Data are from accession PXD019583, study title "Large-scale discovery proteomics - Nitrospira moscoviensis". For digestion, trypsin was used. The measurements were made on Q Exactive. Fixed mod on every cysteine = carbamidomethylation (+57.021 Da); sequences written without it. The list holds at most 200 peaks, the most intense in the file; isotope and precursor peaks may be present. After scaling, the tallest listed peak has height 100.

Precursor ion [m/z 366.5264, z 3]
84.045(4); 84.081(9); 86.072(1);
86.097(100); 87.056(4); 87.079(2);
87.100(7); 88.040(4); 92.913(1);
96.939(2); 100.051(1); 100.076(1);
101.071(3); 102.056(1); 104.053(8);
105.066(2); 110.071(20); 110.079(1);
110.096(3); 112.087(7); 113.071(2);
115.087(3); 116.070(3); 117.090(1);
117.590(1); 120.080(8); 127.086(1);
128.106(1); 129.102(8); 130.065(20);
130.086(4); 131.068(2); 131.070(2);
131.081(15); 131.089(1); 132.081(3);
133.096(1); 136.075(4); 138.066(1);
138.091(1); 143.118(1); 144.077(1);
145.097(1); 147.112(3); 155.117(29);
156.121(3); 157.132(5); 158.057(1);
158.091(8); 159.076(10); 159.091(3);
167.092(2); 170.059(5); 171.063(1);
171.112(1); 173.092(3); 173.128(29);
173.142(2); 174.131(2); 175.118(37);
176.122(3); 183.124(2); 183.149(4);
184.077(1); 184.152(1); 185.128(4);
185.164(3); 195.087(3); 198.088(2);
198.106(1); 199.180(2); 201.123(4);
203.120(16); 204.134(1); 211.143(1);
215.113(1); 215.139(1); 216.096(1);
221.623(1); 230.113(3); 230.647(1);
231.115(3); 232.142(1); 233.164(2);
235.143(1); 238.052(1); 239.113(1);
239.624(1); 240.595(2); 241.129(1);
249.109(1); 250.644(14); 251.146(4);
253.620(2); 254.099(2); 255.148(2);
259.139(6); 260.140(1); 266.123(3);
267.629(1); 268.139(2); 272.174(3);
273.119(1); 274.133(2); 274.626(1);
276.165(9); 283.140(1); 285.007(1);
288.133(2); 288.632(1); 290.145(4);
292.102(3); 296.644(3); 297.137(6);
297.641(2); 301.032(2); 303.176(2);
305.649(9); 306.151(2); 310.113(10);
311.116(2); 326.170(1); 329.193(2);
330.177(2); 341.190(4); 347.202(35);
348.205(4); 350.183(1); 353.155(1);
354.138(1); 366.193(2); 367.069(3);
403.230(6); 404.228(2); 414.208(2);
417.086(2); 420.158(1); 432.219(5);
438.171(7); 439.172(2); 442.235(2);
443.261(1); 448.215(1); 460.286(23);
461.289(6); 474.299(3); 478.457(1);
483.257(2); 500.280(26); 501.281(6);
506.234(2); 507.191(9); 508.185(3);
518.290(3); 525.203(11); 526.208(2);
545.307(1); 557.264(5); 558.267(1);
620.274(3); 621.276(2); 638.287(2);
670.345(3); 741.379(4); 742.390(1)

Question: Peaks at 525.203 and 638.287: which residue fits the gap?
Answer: gap=113.084; residue=leucine or isoleucine (L/I); residue mass=113.084

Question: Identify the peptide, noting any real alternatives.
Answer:
1. DGHQSLLATR: firm

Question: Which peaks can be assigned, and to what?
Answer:
mz,ion
84.05,imm Q-NH3
86.10,imm L/I
87.10,imm L/I isotope
88.04,a1
101.07,imm Q
110.07,imm H
112.09,imm R-NH3
145.10,internal AT-CO
157.13,internal LA-CO
158.09,y1-NH3
167.09,internal GH-CO
173.09,internal AT
173.13,internal SL-CO
174.13,internal SL-CO isotope
175.12,y1
176.12,y1 isotope
185.13,internal LA
195.09,internal GH
198.09,internal QS-H2O
201.12,internal SL
216.10,internal QS
230.65,y4++
254.10,b5-H2O++
259.14,y2-NH3
260.14,y2-NH3 isotope
266.12,internal HQ
276.17,y2
292.10,b3-H2O
310.11,b3
311.12,b3 isotope
329.19,y3-H2O
330.18,y3-NH3
347.20,y3
348.21,y3 isotope
353.16,internal HQS
420.16,b4-H2O
438.17,b4
439.17,b4 isotope
443.26,y4-NH3
460.29,y4
461.29,y4 isotope
483.26,y9-NH3++
507.19,b5-H2O
525.20,b5
526.21,b5 isotope
620.27,b6-H2O
621.28,b6-H2O isotope
638.29,b6

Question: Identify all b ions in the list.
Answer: b3, b4, b5 and b6.

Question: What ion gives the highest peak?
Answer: The ion imm L/I gives the peak at m/z 86.097; it corresponds to the immonium ion of leucine or isoleucine.

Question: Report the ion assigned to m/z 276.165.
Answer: For m/z 276.165, the assignment is y2: the last 2 residues (TR), charge 1+.